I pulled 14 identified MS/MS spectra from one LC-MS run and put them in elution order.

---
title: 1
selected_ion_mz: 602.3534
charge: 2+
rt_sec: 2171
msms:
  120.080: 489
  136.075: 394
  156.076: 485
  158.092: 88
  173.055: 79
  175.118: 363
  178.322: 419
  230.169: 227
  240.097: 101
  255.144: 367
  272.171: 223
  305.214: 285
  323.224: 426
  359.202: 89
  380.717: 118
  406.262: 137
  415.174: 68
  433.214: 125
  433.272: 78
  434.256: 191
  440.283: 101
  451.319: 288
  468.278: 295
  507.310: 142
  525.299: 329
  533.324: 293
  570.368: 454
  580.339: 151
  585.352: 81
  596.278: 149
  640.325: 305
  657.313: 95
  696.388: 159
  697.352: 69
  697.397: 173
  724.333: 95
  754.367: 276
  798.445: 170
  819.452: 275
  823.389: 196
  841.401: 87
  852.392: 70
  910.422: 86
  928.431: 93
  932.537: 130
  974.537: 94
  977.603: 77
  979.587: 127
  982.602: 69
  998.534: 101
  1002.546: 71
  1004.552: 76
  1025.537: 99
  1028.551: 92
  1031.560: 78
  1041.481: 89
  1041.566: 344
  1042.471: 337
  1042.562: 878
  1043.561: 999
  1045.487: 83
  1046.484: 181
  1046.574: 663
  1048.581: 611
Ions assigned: 255.144 [y_2-NH3], 175.118 [y_1], 305.214 [intact tag], 819.452 [b_6], 272.171 [y_2], 697.397 [y_7], 798.445 [y_8], 507.310 [b_2], 406.262 [b_1], 932.537 [b_7], 158.092 [y_1-NH3]
Putative peptide: (tmtpro)-TTPTGGLPR 90%
Formula: C46[13C]7H91N13[15N]2O16
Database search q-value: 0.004
Order not shown by the fragments: P3-G6
Likely co-fragmented peptide: (tmtpro)-YGDGGSTFQSTTGHC(cam)VHMR/4 at m/z 601.28, with 525.299 [b_2], 640.325 [b_3], 697.352 [b_4], 754.367 [b_5], 841.401 [b_6]

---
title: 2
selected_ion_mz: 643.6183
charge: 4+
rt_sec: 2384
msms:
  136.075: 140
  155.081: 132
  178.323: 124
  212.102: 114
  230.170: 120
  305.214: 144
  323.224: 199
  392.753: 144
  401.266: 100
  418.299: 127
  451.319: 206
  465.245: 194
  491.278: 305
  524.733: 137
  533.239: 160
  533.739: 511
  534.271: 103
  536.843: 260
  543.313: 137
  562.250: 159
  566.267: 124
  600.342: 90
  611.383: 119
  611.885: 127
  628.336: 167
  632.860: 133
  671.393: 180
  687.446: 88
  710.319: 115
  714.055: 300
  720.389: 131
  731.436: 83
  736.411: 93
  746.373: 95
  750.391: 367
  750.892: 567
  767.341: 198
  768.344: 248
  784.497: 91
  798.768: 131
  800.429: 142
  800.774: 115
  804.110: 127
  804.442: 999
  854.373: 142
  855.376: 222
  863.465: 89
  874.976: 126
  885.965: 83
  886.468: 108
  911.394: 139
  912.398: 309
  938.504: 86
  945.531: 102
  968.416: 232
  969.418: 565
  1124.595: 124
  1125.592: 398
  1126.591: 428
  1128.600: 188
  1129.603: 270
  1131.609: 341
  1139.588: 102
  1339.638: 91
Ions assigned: 750.892 [b_11 2+ isotope], 750.391 [b_11 2+], 536.843 [y_7 2+], 451.319 [y_1], 671.393 [y_10 2+], 305.214 [intact tag], 392.753 [y_4-NH3 2+], 418.299 [b_1], 886.468 [b_14 2+ isotope], 945.531 [b_6], 401.266 [y_4 2+], 784.497 [y_4-NH3], 687.446 [y_3-NH3], 731.436 [b_4], 885.965 [b_14 2+]
Putative peptide: (tmtpro)-IGQQVDREPGDVATPPRK(tmtpro) 90%
Formula: C99[13C]14H189N29[15N]4O34
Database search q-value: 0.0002
Order not shown by the fragments: G2-Q4, V5-D6, R7-E8, P9-D11, V12-T14, P15-R17

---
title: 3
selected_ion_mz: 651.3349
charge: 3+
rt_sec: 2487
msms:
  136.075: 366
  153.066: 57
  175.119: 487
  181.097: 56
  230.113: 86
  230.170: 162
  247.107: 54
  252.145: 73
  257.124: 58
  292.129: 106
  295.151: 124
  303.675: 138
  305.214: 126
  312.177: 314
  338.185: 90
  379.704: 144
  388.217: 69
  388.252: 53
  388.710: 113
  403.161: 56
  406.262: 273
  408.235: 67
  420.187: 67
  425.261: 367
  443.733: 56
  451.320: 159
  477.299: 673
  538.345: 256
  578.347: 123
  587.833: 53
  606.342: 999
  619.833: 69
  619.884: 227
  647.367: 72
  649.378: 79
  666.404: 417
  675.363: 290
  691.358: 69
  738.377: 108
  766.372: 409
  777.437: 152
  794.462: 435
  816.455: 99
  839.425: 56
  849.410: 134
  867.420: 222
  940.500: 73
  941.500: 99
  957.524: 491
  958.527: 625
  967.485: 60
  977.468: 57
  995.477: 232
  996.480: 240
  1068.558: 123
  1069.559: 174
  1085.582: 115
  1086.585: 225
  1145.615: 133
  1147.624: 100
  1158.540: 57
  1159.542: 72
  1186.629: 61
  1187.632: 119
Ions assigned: 606.342 [b_3], 477.299 [b_2], 957.524 [y_7], 175.119 [y_1], 794.462 [y_6], 666.404 [y_5], 766.372 [b_4], 425.261 [y_3], 136.075 [imm Y], 312.177 [y_2], 406.262 [b_1], 538.345 [y_4], 996.480 [b_6 isotope], 995.477 [b_6], 867.420 [b_5], 777.437 [y_6-NH3], 849.410 [b_5-H2O], 305.214 [intact tag], 295.151 [y_2-NH3], 578.347 [a_3], 1068.558 [y_8-NH3], 1085.582 [y_8], 738.377 [a_4], 292.129 [internal QY], 230.113 [internal TQ], 649.378 [y_5-NH3], 940.500 [y_7-NH3], 1159.542 [b_7 isotope], 420.187 [internal QYQ], 408.235 [y_3-NH3], 1186.629 [y_9], 967.485 [a_6], 257.124 [internal QQ], 1158.540 [b_7], 977.468 [b_6-H2O], 839.425 [a_5]
Putative peptide: (tmtpro)-TAEC(cam)TQYQQILHR 99%
Formula: C77[13C]7H135N23[15N]2O26S
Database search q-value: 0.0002
Order not shown by the fragments: none

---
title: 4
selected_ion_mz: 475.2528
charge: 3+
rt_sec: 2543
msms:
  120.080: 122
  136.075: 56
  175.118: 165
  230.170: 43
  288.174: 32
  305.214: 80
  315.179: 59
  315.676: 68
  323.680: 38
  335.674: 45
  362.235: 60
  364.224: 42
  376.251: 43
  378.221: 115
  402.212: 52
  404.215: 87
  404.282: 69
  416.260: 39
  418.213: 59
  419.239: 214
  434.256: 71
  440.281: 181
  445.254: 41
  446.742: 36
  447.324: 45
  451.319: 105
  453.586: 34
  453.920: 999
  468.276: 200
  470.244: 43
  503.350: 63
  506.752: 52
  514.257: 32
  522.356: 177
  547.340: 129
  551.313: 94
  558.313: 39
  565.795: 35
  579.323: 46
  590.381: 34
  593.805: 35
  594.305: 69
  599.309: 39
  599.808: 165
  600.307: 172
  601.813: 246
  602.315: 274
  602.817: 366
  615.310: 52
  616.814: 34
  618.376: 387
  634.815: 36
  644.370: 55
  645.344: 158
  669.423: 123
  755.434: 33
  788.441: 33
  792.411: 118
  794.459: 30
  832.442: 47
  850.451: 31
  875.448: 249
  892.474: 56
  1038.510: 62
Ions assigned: 453.920 [p-CH4SO 3+], 419.239 [y_3], 468.276 [b_1], 440.281 [a_1], 175.118 [y_1], 645.344 [y_5-NH3], 120.080 [imm F], 792.411 [y_6-NH3], 551.313 [b_2-CH4SO], 305.214 [intact tag], 136.075 [imm Y], 892.474 [y_7-CH4SO], 615.310 [b_2], 402.212 [y_3-NH3], 558.313 [y_4-NH3], 288.174 [y_4 2+]
Putative peptide: (tmtpro)-YM(ox)FSRPFR 99%
Formula: C60[13C]7H99N15[15N]2O15S
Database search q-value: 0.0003
Order not shown by the fragments: F3-S4, P6-F7

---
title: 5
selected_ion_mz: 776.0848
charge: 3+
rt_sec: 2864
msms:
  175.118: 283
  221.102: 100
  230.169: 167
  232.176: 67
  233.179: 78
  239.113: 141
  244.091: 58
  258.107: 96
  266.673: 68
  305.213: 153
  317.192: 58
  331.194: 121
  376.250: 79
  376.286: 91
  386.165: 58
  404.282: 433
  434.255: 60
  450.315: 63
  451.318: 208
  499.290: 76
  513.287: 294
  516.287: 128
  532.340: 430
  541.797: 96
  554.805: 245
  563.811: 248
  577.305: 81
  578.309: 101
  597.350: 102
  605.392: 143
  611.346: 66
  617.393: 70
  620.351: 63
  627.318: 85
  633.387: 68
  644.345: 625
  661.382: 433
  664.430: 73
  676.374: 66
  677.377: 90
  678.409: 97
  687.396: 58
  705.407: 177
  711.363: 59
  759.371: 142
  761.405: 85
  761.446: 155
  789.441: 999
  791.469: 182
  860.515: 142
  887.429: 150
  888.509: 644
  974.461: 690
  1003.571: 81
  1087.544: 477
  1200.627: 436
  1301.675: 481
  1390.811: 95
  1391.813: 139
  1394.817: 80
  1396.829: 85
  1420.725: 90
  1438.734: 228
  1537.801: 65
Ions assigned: 789.441 [b_4], 974.461 [y_9], 888.509 [b_5], 644.345 [y_6], 1301.675 [y_12], 1087.544 [y_10], 1200.627 [y_11], 404.282 [b_1], 661.382 [b_3], 532.340 [b_2], 513.287 [b_6 2+], 175.118 [y_1], 563.811 [b_7 2+], 554.805 [b_7-H2O 2+], 1438.734 [y_13], 761.446 [a_4], 305.213 [intact tag], 887.429 [y_8], 860.515 [a_5], 759.371 [y_7], 239.113 [internal HT], 516.287 [y_5], 221.102 [internal HT-H2O], 258.107 [internal QE], 376.286 [a_1], 1420.725 [y_13-H2O], 627.318 [y_6-NH3], 633.387 [a_3], 611.346 [b_8-H2O 2+], 1537.801 [y_14], 620.351 [b_8 2+], 711.363 [y_13-NH3 2+], 244.091 [internal QD], 317.192 [y_3], 386.165 [internal QEQ]
Putative peptide: (tmtpro)-VQEQVHTLLSQDQAQAAR 99%
Formula: C92[13C]7H165N29[15N]2O33
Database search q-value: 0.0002
Order not shown by the fragments: A14-Q15
Likely co-fragmented peptide: (tmtpro)-SGEVLVNVK(tmtpro)/2 at m/z 776.98, with 451.318 [y_1], 578.309 [b_3], 664.430 [y_3], 677.377 [b_4], 1003.571 [b_7]

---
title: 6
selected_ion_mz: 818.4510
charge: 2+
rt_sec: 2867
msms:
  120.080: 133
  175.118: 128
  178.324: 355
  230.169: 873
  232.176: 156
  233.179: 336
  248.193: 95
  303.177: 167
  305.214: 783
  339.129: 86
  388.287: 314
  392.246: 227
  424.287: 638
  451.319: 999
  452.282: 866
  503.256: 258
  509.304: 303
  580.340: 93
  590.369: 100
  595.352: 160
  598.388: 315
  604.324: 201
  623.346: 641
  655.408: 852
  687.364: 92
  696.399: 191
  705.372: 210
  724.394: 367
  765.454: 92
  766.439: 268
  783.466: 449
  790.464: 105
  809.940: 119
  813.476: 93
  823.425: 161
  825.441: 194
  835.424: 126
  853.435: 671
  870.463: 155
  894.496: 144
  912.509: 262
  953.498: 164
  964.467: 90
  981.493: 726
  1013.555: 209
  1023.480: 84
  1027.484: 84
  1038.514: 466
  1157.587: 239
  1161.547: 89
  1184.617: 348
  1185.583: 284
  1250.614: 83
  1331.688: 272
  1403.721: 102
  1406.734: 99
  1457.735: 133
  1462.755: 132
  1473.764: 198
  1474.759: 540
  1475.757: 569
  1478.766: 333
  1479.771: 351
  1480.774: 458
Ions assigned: 451.319 [y_1], 452.282 [b_1], 655.408 [y_3], 305.214 [intact tag], 981.493 [b_6], 853.435 [b_5], 623.346 [b_3], 424.287 [a_1], 1038.514 [b_7], 783.466 [y_4], 724.394 [b_4], 1184.617 [y_8], 598.388 [y_2], 509.304 [b_2], 1185.583 [b_8], 766.439 [y_4-NH3], 912.509 [y_5], 1157.587 [a_8], 1013.555 [y_6], 825.441 [a_5], 696.399 [a_4], 953.498 [a_6], 595.352 [a_3], 894.496 [y_5-H2O], 120.080 [imm F], 835.424 [b_5-H2O], 809.940 [p-NH3 2+], 765.454 [y_4-H2O], 964.467 [b_6-NH3]
Putative peptide: (tmtpro)-FGNTEQGFK(tmtpro) 99%
Formula: C62[13C]14H116N14[15N]4O21
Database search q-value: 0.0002
Order not shown by the fragments: none

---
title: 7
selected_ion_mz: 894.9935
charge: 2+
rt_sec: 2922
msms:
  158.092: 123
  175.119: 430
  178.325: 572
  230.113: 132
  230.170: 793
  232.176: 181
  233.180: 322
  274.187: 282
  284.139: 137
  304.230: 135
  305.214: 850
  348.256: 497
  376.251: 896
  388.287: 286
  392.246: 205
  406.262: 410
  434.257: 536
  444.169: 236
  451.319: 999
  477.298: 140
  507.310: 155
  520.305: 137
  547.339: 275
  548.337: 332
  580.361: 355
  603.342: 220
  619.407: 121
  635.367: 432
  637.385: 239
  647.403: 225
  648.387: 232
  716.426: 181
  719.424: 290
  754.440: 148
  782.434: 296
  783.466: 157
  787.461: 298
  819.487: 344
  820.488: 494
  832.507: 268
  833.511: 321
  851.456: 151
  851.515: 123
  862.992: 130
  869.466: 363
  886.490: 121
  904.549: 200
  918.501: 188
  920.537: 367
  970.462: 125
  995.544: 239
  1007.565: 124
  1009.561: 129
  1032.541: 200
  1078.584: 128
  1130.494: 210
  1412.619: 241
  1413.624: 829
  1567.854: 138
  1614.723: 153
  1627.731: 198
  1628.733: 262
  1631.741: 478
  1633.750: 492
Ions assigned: 451.319 [y_1], 305.214 [intact tag], 580.361 [y_2], 787.461 [b_5-CH4SO], 603.342 [b_3-CH4SO], 392.246 [b_1], 1032.541 [b_7-CH4SO], 918.501 [b_6-CH4SO], 716.426 [b_4-CH4SO], 851.456 [b_5], 520.305 [b_2], 862.992 [p-CH4SO 2+], 1009.561 [y_6]
Putative peptide: (tmtpro)-SQM(ox)LAMNIEK(tmtpro) 90% / (tmtpro)-ATAVM(ox)PDGQFK(tmtpro) 5%
The evidence is split between these peptides.
Formula: C64[13C]14H135N15[15N]4O23S2
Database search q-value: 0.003
Order not shown by the fragments: M3-L4, M6-I8

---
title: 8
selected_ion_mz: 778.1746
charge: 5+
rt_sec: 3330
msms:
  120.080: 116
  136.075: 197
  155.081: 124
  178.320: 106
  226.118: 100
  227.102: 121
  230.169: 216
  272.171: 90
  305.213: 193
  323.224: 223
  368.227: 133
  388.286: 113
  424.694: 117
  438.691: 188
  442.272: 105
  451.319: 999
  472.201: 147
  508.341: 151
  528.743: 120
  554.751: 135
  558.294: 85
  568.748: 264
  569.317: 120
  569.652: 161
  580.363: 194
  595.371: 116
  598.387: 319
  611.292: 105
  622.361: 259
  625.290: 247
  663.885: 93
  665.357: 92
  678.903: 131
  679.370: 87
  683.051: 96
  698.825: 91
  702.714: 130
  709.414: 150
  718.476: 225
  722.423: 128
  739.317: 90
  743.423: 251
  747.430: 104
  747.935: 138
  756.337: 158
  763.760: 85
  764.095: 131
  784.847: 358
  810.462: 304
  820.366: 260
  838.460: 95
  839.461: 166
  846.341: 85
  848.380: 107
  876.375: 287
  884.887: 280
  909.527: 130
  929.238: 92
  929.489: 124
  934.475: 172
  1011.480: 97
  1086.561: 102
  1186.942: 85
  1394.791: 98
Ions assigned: 451.319 [y_1], 784.847 [b_10 2+], 810.462 [y_5], 876.375 [b_4], 884.887 [b_12 2+], 568.748 [b_6 2+], 820.366 [b_11 2+], 625.290 [b_7 2+], 136.075 [imm Y], 305.213 [intact tag], 438.691 [b_4 2+], 934.475 [y_14 2+], 756.337 [b_9 2+], 508.341 [y_2], 709.414 [y_4], 909.527 [y_6], 155.081 [internal PG], 227.102 [internal EP], 120.080 [imm F], 595.371 [y_3], 848.380 [a_4], 698.825 [b_8 2+], 739.317 [b_3]
Putative peptide: (tmtpro)-C(cam)C(cam)NHPYLFDGAEPGPPYTTDMHLVTNSGK(tmtpro) 99%
Formula: C158[13C]14H258N40[15N]4O52S3
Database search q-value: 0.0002
Order not shown by the fragments: C1-N3, P5-Y6, P13-P15, P16-L23

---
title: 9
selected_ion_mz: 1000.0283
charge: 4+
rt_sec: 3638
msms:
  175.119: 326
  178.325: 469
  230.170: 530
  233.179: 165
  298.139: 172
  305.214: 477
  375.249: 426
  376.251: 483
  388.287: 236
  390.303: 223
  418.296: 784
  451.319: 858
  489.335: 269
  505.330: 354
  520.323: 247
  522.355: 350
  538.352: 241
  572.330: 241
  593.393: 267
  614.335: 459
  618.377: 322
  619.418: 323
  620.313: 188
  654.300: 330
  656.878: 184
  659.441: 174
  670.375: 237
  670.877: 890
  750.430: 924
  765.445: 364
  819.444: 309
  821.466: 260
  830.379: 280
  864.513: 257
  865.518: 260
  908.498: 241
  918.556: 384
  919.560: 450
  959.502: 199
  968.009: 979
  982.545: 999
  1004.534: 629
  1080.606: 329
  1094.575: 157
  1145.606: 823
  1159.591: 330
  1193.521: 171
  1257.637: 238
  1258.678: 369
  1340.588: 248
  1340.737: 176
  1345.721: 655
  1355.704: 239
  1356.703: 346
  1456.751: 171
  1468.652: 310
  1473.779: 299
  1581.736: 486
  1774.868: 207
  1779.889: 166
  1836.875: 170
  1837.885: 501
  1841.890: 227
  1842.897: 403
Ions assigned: 750.430 [y_4], 670.877 [b_6 2+], 451.319 [y_1], 1004.534 [b_12 2+], 305.214 [intact tag], 614.335 [b_5 2+], 819.444 [b_9 2+], 821.466 [y_5], 908.498 [y_6], 1257.637 [y_8], 620.313 [y_8-H2O 2+], 1340.737 [b_6], 298.139 [internal PAE], 1779.889 [y_13], 1094.575 [y_7]
Putative peptide: (tmtpro)-C(cam)SENK(tmtpro)LPAELQELPGLSHQYWSAPSDK(tmtpro) 90%
Formula: C159[13C]21H281N39[15N]6O54S
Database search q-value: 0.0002
Order not shown by the fragments: C1-K5, P7-E9, L10-E12, L13-P14, G15-Q19, P24-D26

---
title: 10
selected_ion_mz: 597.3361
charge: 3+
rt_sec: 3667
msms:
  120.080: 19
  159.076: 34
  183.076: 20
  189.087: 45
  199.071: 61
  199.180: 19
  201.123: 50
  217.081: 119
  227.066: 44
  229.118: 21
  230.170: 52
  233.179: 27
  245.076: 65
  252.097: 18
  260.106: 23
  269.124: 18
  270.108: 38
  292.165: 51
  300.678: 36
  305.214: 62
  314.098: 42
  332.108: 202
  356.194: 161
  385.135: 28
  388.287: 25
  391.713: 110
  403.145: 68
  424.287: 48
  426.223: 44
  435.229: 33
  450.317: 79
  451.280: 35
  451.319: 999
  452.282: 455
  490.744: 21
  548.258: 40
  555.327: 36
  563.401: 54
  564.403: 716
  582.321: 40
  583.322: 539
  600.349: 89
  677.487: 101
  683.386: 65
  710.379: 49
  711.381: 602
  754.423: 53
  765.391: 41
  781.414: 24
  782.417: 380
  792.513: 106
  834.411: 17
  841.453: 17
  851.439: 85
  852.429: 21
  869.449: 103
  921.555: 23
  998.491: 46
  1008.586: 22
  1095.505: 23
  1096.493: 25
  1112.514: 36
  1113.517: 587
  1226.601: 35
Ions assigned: 451.319 [y_1], 564.403 [y_2], 711.381 [b_3], 1113.517 [b_7], 583.322 [b_2], 452.282 [b_1], 782.417 [b_4], 332.108 [internal SED], 217.081 [internal SE], 792.513 [y_4], 869.449 [b_5], 677.487 [y_3], 851.439 [b_5-H2O], 403.145 [internal ASED], 683.386 [a_3], 245.076 [internal ED], 305.214 [intact tag], 199.071 [internal SE-H2O], 754.423 [a_4], 201.123 [internal DL-CO], 424.287 [a_1], 998.491 [b_6], 189.087 [internal SE-CO], 227.066 [internal ED-H2O], 314.098 [internal SED-H2O], 765.391 [b_4-NH3], 555.327 [a_2], 1226.601 [b_8], 159.076 [internal AS], 1096.493 [b_7-NH3], 260.106 [internal MQ], 1095.505 [b_7-H2O], 921.555 [y_5], 1008.586 [y_6], 229.118 [internal DL], 852.429 [b_5-NH3], 120.080 [imm F], 841.453 [a_5]
Putative peptide: (tmtpro)-FMQASEDLLK(tmtpro) 99%
Formula: C68[13C]14H134N14[15N]4O23S
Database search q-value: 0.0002
Order not shown by the fragments: none

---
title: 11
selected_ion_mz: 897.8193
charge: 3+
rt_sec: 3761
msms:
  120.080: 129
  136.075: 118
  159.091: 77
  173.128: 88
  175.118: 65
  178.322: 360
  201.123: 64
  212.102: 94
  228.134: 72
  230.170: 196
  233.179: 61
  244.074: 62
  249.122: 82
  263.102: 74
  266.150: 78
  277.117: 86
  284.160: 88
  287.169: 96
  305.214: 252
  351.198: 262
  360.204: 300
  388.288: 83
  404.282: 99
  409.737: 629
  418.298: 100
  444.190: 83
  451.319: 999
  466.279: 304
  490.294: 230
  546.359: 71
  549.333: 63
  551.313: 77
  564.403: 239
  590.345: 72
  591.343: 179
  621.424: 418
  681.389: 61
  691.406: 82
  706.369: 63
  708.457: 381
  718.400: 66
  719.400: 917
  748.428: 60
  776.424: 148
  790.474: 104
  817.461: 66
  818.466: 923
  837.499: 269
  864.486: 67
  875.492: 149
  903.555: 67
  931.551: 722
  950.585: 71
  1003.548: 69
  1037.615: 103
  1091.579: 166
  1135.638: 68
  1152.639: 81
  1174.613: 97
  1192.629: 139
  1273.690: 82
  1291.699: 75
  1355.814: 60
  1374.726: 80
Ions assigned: 451.319 [y_1], 818.466 [b_5], 719.400 [b_4], 931.551 [b_6], 621.424 [y_3], 708.457 [y_4], 837.499 [y_5], 305.214 [intact tag], 564.403 [y_2], 490.294 [b_2], 591.343 [b_3], 1091.579 [b_7], 1192.629 [b_8], 120.080 [imm F], 790.474 [a_5], 1037.615 [y_7], 1174.613 [b_8-H2O], 173.128 [internal TV-CO], 691.406 [a_4], 249.122 [internal TF], 1273.690 [b_9-H2O], 1152.639 [y_8], 1374.726 [b_10-H2O], 1291.699 [b_9], 263.102 [internal FD], 228.134 [internal QV], 950.585 [y_6], 903.555 [a_6], 201.123 [internal TV]
Putative peptide: (tmtpro)-GQTQVLC(cam)TVTFDSLESGIK(tmtpro) 99%
Formula: C105[13C]14H197N25[15N]4O38S
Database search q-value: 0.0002
Order not shown by the fragments: G1-Q2, T10-F11

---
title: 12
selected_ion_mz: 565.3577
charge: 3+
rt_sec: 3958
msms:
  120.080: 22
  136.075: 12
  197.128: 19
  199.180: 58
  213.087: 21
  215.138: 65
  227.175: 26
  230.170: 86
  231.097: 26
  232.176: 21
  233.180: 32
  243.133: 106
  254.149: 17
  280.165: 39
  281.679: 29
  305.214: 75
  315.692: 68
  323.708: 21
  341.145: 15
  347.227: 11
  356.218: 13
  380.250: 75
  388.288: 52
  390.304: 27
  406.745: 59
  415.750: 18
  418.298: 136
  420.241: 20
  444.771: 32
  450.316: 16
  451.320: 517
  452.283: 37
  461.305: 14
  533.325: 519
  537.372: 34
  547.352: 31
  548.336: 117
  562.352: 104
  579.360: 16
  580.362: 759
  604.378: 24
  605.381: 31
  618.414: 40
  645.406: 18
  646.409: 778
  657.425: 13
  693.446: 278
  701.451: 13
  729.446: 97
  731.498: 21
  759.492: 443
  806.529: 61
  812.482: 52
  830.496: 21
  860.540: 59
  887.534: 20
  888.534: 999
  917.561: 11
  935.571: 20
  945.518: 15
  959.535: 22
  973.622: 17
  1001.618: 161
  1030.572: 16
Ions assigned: 888.534 [b_5], 646.409 [b_3], 580.362 [y_2], 533.325 [b_2], 451.320 [y_1], 759.492 [b_4], 693.446 [y_3], 1001.618 [b_6], 418.298 [b_1], 243.133 [internal LE], 562.352 [y_2-H2O], 305.214 [intact tag], 215.138 [internal LE-CO], 806.529 [y_4], 860.540 [a_5], 199.180 [internal IL-CO], 618.414 [a_3], 281.679 [y_2-H2O 2+], 390.304 [a_1], 227.175 [internal IL], 731.498 [a_4], 935.571 [y_5], 973.622 [a_6], 356.218 [internal ILE], 917.561 [y_5-H2O], 347.227 [y_3 2+]
Putative peptide: (tmtpro)-LDILELLEK(tmtpro) 99%
Formula: C66[13C]14H138N12[15N]4O22
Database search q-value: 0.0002
Order not shown by the fragments: none

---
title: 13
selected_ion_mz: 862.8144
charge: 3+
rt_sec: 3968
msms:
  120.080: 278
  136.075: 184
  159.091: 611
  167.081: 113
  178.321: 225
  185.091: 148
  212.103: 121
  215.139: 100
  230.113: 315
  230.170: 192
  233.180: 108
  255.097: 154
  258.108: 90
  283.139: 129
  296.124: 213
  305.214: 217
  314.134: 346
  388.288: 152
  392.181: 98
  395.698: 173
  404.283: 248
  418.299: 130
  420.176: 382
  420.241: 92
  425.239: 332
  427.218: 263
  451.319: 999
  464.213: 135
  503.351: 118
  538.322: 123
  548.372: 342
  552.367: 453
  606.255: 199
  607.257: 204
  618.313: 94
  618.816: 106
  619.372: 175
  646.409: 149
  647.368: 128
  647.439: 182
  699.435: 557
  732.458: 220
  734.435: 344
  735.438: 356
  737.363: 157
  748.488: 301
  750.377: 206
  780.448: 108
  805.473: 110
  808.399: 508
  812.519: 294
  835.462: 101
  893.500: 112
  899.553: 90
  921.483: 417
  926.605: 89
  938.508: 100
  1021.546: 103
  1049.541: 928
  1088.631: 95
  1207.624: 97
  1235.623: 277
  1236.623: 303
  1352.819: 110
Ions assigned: 451.319 [y_1], 1049.541 [b_7], 159.091 [imm W], 699.435 [y_3], 808.399 [b_5], 552.367 [y_2], 921.483 [b_6], 314.134 [internal PSE], 1236.623 [b_8 isotope], 812.519 [y_4], 120.080 [imm F], 1235.623 [b_8], 427.218 [internal PSEL], 305.214 [intact tag], 296.124 [internal PSE-H2O], 619.372 [y_8-NH3 2+], 737.363 [b_4], 1021.546 [a_7], 1207.624 [a_8], 420.241 [b_1]
Putative peptide: (tmtpro)-DESTALQWPSELLIFTK(tmtpro) 99%
Formula: C107[13C]14H190N22[15N]4O35
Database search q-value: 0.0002
Order not shown by the fragments: E2-T4, P9-L13

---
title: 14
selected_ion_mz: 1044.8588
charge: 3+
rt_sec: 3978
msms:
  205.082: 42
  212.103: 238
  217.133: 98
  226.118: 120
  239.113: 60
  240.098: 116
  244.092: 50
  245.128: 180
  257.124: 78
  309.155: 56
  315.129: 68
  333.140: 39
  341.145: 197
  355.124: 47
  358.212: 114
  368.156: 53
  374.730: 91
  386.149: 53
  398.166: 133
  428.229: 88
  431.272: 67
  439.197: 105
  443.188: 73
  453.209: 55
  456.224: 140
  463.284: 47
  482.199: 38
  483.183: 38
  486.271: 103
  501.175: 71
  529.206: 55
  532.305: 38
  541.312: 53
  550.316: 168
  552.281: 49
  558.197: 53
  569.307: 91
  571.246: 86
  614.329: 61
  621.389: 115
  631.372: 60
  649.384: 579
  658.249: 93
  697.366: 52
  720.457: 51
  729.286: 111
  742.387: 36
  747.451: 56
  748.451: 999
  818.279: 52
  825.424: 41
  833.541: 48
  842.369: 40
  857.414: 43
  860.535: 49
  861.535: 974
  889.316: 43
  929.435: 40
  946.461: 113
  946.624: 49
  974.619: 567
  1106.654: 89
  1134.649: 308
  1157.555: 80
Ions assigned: 748.451 [b_5], 861.535 [b_6], 649.384 [b_4], 974.619 [b_7], 1134.649 [b_8], 212.103 [internal PN], 341.145 [internal PQD], 245.128 [internal PF], 550.316 [b_3], 456.224 [internal PNPF], 398.166 [internal PQDG], 226.118 [internal PQ], 621.389 [a_4], 358.212 [internal PFI], 946.461 [y_8], 486.271 [internal VLIC(cam)], 217.133 [internal PF-CO], 658.249 [internal PQDGME], 569.307 [internal PNPFI], 1106.654 [a_8], 571.246 [y_5-H2O], 1157.555 [y_10], 257.124 [internal QQ], 443.188 [y_4-H2O], 501.175 [internal C(cam)PQD], 315.129 [y_3-H2O], 614.329 [internal PFIQQ], 631.372 [b_4-H2O], 309.155 [internal PNP], 529.206 [internal PQDGM], 386.149 [internal C(cam)PQ], 697.366 [internal PNPFIQ], 720.457 [a_5], 244.092 [internal QD], 946.624 [a_7], 833.541 [a_6], 463.284 [b_2], 205.082 [y_2], 929.435 [y_8-NH3], 333.140 [y_3], 532.305 [b_3-H2O], 742.387 [internal PFIQQQ]
Putative peptide: (tmtpro)-GTSVVLIC(cam)PQDGMEAIPNPFIQQQDA 90%
Formula: C130[13C]7H219N33[15N]2O44S2
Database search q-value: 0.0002
Order not shown by the fragments: G1-T2, P9-I16, P17-N18, P19-Q23, D25-A26

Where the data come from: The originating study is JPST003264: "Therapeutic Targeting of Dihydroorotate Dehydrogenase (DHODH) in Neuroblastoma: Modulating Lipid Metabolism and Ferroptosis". The sample analysed here came from Homo sapiens. Sample details: strain: SK-N-BE(2)C; material: cells; medium: DMEM with 10% fetal bovine serum; mixed conditions: Regorafenib vs DMSO vehicle, DHODH shRNA knockdown vs LacZ control; fraction: fraction 7. Peptides were produced with trypsin as the protease. The measurements used Orbitrap Fusion Lumos as the mass spectrometer and HCD for fragmentation.